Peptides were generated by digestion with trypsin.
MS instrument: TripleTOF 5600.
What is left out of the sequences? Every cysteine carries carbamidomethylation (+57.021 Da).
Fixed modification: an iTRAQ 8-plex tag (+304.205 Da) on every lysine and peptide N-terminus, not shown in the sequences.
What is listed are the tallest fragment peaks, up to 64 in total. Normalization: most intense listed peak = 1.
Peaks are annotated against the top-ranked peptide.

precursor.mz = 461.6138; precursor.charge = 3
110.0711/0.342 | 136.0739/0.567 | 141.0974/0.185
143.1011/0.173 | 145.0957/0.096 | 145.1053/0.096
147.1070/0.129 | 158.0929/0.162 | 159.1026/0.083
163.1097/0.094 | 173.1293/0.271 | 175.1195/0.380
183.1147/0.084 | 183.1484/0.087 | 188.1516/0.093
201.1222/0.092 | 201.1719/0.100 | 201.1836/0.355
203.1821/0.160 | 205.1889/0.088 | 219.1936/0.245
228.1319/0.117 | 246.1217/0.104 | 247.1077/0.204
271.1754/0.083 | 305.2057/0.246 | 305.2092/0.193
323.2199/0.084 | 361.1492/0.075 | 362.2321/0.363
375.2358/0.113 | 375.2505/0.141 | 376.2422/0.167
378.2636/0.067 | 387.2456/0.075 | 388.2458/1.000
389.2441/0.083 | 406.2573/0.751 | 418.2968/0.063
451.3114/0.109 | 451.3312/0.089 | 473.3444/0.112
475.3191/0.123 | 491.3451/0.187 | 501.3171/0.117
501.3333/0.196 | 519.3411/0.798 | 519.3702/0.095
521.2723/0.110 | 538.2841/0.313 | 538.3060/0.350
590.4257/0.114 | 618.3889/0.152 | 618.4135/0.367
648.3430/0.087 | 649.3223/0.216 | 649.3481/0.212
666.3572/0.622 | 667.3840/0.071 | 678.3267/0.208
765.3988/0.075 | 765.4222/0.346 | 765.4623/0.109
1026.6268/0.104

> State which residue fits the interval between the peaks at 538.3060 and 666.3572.
Spacing 128.0512 -> glutamine (Q), residue mass 128.0586.

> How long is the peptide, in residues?
Residues: 9.

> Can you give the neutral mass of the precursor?
1381.820 Da, the result of (m/z minus 1.00728) times 3.

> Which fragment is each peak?
136.0739 [Y immonium], 158.0929 [y1-NH3], 173.1293 [int SI-CO], 175.1195 [y1], 183.1147 [int SI-H2O], 201.1222 [int SI], 271.1754 [y2-NH3], 375.2358 [y3], 378.2636 [a1], 406.2573 [b1], 491.3451 [a2], 501.3333 [b2-H2O], 519.3411 [b2], 521.2723 [y4-NH3], 538.3060 [y4], 590.4257 [a3], 618.4135 [b3], 648.3430 [y5-H2O], 649.3223 [y5-NH3], 666.3572 [y5], 765.4222 [y6]

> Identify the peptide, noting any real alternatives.
TLVVQYSIR
How sure: 0.99

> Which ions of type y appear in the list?
y1, y3, y4, y5 and y6.

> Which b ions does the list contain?
b1, b2 and b3.

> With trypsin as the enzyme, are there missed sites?
It has none.